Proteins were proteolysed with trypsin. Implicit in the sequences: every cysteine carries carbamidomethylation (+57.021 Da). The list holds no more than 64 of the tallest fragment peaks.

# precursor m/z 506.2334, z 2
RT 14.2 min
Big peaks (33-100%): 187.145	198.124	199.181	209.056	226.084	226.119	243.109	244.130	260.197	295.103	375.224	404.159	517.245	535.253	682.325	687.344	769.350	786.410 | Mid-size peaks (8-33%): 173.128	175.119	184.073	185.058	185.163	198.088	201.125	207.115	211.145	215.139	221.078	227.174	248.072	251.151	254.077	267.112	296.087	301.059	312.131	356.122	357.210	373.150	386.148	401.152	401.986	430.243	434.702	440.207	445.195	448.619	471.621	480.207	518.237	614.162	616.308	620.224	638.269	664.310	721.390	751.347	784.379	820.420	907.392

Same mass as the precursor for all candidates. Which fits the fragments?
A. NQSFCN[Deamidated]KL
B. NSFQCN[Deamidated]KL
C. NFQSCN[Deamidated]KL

Option A.

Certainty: 99%
Assigned peaks:
m/z 260.197: y2
m/z 375.224: y3
m/z 535.253: y4
m/z 682.325: y5
m/z 769.350: y6
m/z 243.109: b2
m/z 517.245: y4-H2O
m/z 751.347: y6-H2O
m/z 440.207: y7-H2O++
m/z 226.084: b2-NH3
m/z 312.131: b3-H2O
m/z 404.159: int CN[Deamidated]K